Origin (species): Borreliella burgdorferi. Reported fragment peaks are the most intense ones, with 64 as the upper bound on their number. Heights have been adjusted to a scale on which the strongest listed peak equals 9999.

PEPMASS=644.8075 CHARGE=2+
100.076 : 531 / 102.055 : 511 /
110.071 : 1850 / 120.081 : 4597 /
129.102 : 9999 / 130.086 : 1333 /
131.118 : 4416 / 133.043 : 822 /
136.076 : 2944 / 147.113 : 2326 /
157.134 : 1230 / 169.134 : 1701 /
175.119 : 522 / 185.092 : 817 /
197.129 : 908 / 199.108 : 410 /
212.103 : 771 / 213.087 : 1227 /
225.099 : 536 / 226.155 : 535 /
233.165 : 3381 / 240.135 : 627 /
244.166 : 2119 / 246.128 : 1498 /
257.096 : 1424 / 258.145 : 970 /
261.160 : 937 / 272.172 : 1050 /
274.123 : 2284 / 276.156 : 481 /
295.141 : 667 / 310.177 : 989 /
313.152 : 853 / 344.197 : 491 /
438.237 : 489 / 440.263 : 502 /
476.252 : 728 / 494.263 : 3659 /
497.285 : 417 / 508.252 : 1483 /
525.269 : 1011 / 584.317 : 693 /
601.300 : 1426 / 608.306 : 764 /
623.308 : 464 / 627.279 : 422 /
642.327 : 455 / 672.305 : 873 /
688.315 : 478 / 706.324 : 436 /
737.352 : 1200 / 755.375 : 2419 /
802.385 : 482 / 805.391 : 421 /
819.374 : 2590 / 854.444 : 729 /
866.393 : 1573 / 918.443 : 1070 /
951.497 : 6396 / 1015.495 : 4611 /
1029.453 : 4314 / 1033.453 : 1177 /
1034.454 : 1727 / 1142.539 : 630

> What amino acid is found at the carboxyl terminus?
The residue is lysine (K).

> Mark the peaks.
147.11 → y1+ +K
310.18 → y2+ +Y
525.27 → y5+ +GSA
672.31 → y6+ +M[+15.9949]
819.37 → y7+ +F
918.44 → y8+ +V
1015.50 → y9+ +P
508.25 → y9++
274.12 → b2+ +LC[+57.0215]
129.10 → y1-H2O+
130.09 → y1-NH3+
608.31 → y6-CH4SO+
755.38 → y7-CH4SO+
854.44 → y8-CH4SO+
951.50 → y9-CH4SO+
476.25 → y9-CH4SO++
246.13 → a2+
344.20 → internal PVF
120.08 → F immonium
133.04 → C(cam) immonium
136.08 → Y immonium

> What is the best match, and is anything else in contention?
LC[+57.0215]PVFM[+15.9949]GSAYK (99%)

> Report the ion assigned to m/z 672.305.
m/z 672.305 represents y6+, namely the last 6 residues (MGSAYK), charge 1+.

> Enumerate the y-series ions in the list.
y1, y2, y5, y6, y7, y8 and y9.